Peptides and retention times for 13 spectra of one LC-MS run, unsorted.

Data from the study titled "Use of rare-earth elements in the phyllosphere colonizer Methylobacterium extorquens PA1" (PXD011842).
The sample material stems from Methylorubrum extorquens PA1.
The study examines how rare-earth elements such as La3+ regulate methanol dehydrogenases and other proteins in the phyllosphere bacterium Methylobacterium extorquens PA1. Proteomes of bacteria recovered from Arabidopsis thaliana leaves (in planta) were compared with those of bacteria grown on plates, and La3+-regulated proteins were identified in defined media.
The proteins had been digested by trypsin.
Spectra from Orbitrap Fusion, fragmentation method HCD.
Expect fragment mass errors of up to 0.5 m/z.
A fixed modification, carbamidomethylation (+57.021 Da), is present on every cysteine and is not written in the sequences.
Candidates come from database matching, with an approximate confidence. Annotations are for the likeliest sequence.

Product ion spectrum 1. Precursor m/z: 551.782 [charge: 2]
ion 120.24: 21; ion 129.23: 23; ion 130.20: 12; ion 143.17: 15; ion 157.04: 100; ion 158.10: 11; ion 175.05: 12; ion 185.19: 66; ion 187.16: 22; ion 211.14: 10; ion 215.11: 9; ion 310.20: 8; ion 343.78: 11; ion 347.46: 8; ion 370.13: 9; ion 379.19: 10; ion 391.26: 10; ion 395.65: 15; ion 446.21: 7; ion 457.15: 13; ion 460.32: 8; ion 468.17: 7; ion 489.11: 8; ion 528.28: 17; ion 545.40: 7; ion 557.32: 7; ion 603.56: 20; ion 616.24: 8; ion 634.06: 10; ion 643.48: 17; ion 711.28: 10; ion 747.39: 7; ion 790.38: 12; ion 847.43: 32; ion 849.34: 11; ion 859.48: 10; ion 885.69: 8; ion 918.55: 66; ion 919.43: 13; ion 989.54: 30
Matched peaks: 310.20 = y2 | 457.15 = y3 | 528.28 = y4 | 643.48 = y5 | 790.38 = y6 | 395.65 = y6(2+) | 847.43 = y7 | 918.55 = y8 | 989.54 = y9 | 185.19 = b2 | 460.32 = b5 | 129.23 = y1-H2O | 557.32 = b6-H2O | 157.04 = a2 | 120.24 = immonium F | 919.43 = y8 isotope
Hits:
- LAAGFDAFYK: 0.99
RT: 62.5 min

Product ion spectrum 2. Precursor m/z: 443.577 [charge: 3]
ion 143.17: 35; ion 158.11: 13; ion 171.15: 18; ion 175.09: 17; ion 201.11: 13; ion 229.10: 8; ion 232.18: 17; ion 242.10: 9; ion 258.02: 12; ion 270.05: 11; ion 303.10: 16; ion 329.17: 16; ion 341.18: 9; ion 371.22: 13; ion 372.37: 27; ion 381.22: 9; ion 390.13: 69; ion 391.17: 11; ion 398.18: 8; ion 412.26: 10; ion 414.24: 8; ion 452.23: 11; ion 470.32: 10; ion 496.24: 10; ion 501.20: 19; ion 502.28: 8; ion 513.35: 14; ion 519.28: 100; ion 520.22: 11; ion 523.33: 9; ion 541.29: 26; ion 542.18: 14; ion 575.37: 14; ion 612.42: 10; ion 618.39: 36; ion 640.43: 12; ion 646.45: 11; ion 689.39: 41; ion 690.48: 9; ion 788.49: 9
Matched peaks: 175.09 = y1 | 232.18 = y2 | 303.10 = y3 | 390.13 = y4 | 519.28 = y5 | 618.39 = y6 | 689.39 = y7 | 788.49 = y8 | 171.15 = b2 | 242.10 = b3 | 371.22 = b4 | 541.29 = b6 | 640.43 = b7 | 470.32 = b10(2+) | 158.11 = y1-NH3 | 523.33 = b6-H2O | 143.17 = a2 | 513.35 = a6 | 391.17 = y4 isotope | 520.22 = y5 isotope | 690.48 = y7 isotope
Hits:
- VAAEGLVAVESAGR: 0.99
RT: 49.9 min

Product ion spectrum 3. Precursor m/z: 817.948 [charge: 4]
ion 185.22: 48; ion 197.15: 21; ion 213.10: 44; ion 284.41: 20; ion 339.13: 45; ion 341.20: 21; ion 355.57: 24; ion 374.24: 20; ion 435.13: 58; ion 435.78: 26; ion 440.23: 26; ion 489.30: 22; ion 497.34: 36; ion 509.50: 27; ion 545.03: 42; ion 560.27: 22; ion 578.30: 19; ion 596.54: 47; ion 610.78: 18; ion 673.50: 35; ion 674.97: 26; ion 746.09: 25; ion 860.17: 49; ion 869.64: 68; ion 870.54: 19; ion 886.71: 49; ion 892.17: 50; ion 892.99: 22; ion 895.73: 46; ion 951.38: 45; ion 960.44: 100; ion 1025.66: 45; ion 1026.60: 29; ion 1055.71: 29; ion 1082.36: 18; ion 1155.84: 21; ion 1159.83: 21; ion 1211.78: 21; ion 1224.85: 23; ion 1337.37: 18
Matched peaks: 374.24 = y4 | 489.30 = y5 | 560.27 = y6 | 673.50 = y7 | 869.64 = y9 | 1211.78 = y13 | 674.97 = y14(2+) | 746.09 = y16(2+) | 860.17 = y18(2+) | 895.73 = y19(2+) | 960.44 = y20(2+) | 1025.66 = y21(2+) | 1082.36 = y22(2+) | 1224.85 = y25(2+) | 1337.37 = y27(2+) | 892.17 = y27(3+) | 213.10 = b2 | 284.41 = b3 | 341.20 = b4 | 440.23 = b5 | 497.34 = b6 | 596.54 = b7 | 185.22 = a2 | 578.30 = b7-H2O or y12(2+) | 870.54 = y9 isotope
Hits:
- IVAGVGVPQLTALMEAVEAAHGADVPVIADGGIK: 0.99
RT: 106.7 min

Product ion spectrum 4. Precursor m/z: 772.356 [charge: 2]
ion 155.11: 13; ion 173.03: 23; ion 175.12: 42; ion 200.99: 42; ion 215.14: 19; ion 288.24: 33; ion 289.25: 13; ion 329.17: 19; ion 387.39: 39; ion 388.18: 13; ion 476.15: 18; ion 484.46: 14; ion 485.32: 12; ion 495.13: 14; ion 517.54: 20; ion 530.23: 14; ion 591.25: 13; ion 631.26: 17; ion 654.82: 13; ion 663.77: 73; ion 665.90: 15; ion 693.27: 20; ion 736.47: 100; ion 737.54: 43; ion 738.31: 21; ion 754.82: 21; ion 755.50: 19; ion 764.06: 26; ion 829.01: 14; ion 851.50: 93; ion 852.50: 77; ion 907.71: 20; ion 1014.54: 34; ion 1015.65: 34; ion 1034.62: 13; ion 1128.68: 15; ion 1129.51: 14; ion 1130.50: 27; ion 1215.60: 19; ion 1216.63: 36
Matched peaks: 175.12 = y1 | 288.24 = y2 | 387.39 = y3 | 736.47 = y6 | 851.50 = y7 | 1014.54 = y8 | 1128.68 = y9 | 1215.60 = y10 | 200.99 = b2 | 329.17 = b3 | 530.23 = b5 | 693.27 = b6 | 173.03 = a2 | 737.54 = y6 isotope
Hits:
- AEQSNYDGYEVLR: 0.99
RT: 47.9 min

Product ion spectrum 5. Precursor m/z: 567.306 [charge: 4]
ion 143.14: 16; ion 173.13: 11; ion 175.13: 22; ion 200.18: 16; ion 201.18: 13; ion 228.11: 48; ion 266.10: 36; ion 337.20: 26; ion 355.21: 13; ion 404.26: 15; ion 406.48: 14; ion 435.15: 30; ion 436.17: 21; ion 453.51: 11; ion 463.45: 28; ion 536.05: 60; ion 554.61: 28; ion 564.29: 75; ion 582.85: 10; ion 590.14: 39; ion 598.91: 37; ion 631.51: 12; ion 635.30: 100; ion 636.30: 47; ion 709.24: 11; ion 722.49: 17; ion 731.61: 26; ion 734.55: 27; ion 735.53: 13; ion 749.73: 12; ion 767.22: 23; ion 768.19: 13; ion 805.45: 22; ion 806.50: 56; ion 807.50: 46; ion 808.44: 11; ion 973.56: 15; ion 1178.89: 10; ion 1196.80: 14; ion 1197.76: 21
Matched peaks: 175.13 = y1 | 435.15 = y3 | 564.29 = y4 | 635.30 = y5 | 734.55 = y6 | 805.45 = y7 | 973.56 = y9 | 536.05 = y10(2+) | 200.18 = b2 | 337.20 = b3 | 406.48 = b7(2+) | 463.45 = b8(2+) | 1196.80 = b11 | 598.91 = b11(2+) | 731.61 = b14(2+) | 767.22 = b15(2+) | 590.14 = b11-H2O(2+) | 722.49 = b14-H2O(2+) | 636.30 = y5 isotope | 735.53 = y6 isotope
Hits:
- KAHFTLLNISAPPAAVAEMER: 0.99
RT: 67.7 min

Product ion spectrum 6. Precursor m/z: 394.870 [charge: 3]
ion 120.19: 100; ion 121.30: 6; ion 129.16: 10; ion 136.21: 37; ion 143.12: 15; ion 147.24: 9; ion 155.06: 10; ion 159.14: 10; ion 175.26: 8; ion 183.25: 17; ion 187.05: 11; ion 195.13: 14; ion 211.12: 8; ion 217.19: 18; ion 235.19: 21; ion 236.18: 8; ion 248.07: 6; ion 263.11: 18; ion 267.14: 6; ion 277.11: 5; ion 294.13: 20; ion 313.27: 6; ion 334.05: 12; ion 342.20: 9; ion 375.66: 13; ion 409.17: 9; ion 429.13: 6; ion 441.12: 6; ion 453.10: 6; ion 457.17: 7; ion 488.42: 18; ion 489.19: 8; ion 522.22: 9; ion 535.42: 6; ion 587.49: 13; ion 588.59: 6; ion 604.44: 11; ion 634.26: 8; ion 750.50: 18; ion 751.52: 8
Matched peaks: 147.24 = y1 | 488.42 = y4 | 587.49 = y5 | 750.50 = y6 | 375.66 = y6(2+) | 263.11 = b2 | 334.05 = b3 | 129.16 = y1-H2O | 235.19 = a2 | 294.13 = y2 or y5(2+) | 120.19 = immonium F | 136.21 = immonium Y | 588.59 = y5 isotope | 751.52 = y6 isotope
Hits:
- FDAVYVGHFK: 0.99
RT: 46.4 min

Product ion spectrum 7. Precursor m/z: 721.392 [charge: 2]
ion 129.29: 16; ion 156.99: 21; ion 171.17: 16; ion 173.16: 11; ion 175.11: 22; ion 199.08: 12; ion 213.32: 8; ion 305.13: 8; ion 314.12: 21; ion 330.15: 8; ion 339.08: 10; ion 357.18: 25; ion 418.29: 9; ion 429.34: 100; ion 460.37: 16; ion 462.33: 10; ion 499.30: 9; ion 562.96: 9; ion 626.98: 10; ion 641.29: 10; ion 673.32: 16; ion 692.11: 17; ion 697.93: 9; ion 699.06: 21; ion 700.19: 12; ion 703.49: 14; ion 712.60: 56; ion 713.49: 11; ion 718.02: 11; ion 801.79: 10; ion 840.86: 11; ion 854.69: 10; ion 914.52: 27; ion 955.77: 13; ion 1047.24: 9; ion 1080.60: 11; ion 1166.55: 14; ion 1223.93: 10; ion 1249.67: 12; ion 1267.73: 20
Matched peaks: 175.11 = y1 | 460.37 = y4 | 429.34 = y7(2+) | 199.08 = b2 | 357.18 = b4 | 1166.55 = b11 | 1267.73 = b12 | 330.15 = y3-NH3 | 339.08 = b4-H2O | 1249.67 = b12-H2O | 171.17 = a2 | 712.60 = p-H2O(2+)
Hits:
- (pyro)-QSSALDRLQLATR: 0.99
RT: 60.7 min

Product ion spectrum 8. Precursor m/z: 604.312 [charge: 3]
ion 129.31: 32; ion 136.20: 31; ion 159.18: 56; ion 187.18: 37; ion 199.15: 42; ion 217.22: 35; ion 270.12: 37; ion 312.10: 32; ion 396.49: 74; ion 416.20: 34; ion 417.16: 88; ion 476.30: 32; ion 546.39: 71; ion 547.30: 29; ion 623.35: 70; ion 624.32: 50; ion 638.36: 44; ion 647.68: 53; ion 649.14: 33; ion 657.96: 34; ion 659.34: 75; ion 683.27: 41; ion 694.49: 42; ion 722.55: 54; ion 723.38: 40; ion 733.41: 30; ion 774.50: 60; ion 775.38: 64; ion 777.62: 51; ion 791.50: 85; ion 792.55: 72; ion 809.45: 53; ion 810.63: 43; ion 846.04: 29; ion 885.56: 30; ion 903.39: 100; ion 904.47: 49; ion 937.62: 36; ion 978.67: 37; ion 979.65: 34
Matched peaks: 417.16 = y4 | 546.39 = y5 | 774.50 = y7 | 903.39 = y8 | 623.35 = b6 | 722.55 = b7 | 809.45 = b8 | 733.41 = b14(2+) | 885.56 = y8-H2O | 659.34 = y6 or y12(2+) | 547.30 = y5 isotope | 904.47 = y8 isotope
Hits:
- HVGLSEVSVEDIEAAQK: 0.99
RT: 54.5 min

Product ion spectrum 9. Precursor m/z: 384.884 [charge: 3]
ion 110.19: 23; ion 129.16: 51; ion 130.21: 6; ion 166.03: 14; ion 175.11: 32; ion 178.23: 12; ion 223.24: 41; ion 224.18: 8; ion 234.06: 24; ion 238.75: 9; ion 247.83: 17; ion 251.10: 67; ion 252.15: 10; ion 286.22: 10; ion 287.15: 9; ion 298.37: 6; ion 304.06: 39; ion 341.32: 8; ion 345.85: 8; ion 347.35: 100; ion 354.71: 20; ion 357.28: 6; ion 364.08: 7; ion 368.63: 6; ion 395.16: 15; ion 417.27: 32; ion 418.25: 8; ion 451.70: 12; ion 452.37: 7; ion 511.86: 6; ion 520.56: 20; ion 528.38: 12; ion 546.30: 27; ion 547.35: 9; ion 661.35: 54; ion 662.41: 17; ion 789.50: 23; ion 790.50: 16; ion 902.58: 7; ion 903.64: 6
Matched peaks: 175.11 = y1 | 417.27 = y3 | 546.30 = y4 | 661.35 = y5 | 789.50 = y6 | 395.16 = y6(2+) | 902.58 = y7 | 451.70 = y7(2+) | 520.56 = y8(2+) | 347.35 = y8(3+) | 251.10 = b2 | 368.63 = b6(2+) | 286.22 = y2-H2O | 223.24 = a2 | 304.06 = y2 or b5(2+) | 110.19 = immonium H | 418.25 = y3 isotope | 547.35 = y4 isotope | 662.41 = y5 isotope
Hits:
- LHLKDEIER: 0.99
RT: 21.0 min

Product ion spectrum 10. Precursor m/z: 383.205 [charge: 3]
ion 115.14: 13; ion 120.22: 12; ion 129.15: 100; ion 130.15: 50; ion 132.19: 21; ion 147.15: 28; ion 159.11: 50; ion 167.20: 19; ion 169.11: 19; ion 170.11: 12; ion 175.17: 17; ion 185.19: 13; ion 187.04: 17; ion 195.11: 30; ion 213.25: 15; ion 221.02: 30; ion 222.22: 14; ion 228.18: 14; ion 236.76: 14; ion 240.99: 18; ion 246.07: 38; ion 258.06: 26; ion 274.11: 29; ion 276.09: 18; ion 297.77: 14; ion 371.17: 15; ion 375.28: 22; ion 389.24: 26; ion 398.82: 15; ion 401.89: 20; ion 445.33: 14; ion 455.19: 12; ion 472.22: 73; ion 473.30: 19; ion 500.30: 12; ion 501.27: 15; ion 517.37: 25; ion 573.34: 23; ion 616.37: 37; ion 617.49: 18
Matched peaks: 147.15 = y1 | 276.09 = y2 | 389.24 = y3 | 195.11 = y3(2+) | 517.37 = y4 | 616.37 = y5 | 401.89 = y6(2+) | 445.33 = y7(2+) | 129.15 = y1-H2O | 371.17 = b6-H2O(2+) or y3-H2O | 159.11 = immonium W | 617.49 = y5 isotope
Hits:
- EESWVKLEK: 0.99
RT: 35.8 min

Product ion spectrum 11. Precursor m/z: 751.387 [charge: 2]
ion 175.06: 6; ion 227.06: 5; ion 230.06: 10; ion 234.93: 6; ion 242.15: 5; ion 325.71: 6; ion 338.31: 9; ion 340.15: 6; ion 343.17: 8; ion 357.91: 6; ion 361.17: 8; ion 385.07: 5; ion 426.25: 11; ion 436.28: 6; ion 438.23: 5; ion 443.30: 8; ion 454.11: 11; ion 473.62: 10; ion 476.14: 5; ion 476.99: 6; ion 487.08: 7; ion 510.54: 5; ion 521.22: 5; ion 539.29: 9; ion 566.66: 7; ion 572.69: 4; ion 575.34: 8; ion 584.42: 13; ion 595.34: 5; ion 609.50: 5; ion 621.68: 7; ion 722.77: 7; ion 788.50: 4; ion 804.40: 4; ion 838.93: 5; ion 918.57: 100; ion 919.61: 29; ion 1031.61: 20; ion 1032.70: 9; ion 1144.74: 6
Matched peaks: 175.06 = y1 | 361.17 = y3 | 476.14 = y4 | 575.34 = y5 | 918.57 = y8 | 1031.61 = y9 | 1144.74 = y10 | 230.06 = b3 | 584.42 = b6 | 343.17 = y3-H2O | 804.40 = y7-NH3 | 340.15 = b4-H2O | 454.11 = b5-NH3 | 443.30 = a5 | 919.61 = y8 isotope | 1032.70 = y9 isotope
Hits:
- GGDQLLPVFVDADR: 0.99
RT: 80.2 min

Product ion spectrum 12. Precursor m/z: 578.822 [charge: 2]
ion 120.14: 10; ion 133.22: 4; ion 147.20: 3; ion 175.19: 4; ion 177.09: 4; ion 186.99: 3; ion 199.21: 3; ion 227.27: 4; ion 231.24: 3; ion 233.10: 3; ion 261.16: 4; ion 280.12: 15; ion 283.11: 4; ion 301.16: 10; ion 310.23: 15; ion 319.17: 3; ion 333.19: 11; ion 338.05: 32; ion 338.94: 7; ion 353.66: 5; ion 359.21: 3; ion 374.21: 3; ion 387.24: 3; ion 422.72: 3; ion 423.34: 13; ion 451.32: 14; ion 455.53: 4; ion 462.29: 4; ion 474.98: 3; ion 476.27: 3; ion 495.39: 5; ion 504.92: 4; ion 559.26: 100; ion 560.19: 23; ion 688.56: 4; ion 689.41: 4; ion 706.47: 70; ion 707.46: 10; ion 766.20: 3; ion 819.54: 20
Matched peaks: 175.19 = y1 | 333.19 = y3 | 462.29 = y4 | 559.26 = y5 | 280.12 = y5(2+) | 706.47 = y6 | 819.54 = y7 | 338.05 = b3 | 451.32 = b4 | 689.41 = y6-NH3 | 310.23 = a3 | 423.34 = a4 | 120.14 = immonium F | 560.19 = y5 isotope | 707.46 = y6 isotope
Hits:
- (pyro)-QLIIFPEGTR: 0.99
RT: 98.2 min

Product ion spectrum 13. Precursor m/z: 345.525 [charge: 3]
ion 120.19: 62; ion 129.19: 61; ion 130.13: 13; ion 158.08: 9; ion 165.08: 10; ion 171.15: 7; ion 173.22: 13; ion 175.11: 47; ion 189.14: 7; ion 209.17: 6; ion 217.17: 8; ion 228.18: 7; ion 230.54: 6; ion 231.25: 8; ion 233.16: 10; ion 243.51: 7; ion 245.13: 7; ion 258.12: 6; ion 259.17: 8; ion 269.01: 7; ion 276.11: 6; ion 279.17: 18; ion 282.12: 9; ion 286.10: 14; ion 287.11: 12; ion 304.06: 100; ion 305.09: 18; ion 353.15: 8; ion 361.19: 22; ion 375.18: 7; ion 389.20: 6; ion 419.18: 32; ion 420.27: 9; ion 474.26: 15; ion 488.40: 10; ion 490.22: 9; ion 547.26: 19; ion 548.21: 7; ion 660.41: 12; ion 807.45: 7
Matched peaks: 175.11 = y1 | 304.06 = y2 | 419.18 = y3 | 490.22 = y4 | 547.26 = y5 | 660.41 = y6 | 807.45 = y7 | 228.18 = b2 | 375.18 = b3 | 488.40 = b4 | 158.08 = y1-NH3 | 286.10 = y2-H2O | 120.19 = immonium F | 420.27 = y3 isotope | 548.21 = y5 isotope
Hits:
- VKFLGADER: 0.99
RT: 26.6 min